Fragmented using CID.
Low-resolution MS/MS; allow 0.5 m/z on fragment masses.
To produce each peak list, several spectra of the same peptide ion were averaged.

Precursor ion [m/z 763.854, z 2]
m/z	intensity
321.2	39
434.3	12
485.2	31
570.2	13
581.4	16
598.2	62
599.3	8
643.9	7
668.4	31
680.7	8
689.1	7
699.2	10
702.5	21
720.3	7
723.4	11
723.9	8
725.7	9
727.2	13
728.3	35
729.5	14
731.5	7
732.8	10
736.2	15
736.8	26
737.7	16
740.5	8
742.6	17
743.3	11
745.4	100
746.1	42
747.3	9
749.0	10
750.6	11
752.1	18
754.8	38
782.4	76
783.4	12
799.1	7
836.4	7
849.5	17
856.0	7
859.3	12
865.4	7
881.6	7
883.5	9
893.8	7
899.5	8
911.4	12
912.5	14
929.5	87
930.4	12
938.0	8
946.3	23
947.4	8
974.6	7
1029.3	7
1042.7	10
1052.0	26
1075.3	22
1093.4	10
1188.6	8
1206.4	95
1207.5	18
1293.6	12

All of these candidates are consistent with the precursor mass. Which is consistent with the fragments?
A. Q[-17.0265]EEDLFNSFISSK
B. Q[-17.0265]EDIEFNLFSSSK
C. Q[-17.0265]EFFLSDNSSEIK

Option A.

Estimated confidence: 99%
Peaks accounted for:
| m/z | ion |
|---|---|
| 321.2 | y(3) |
| 434.3 | y(4) |
| 485.2 | b(4) |
| 581.4 | y(5) |
| 598.2 | b(5) |
| 599.3 | b(5) 13C |
| 643.9 | y(11)++ |
| 668.4 | y(6) |
| 728.3 | b(6)-NH3 |
| 745.4 | b(6) |
| 754.8 | precursor-H2O++ |
| 782.4 | y(7) |
| 783.4 | y(7) 13C |
| 859.3 | b(7) |
| 912.5 | y(8)-NH3 |
| 929.5 | y(8) |
| 930.4 | y(8) 13C |
| 946.3 | b(8) |
| 947.4 | b(8) 13C |
| 1042.7 | y(9) |
| 1093.4 | b(9) |
| 1188.6 | b(10)-H2O |
| 1293.6 | b(11) |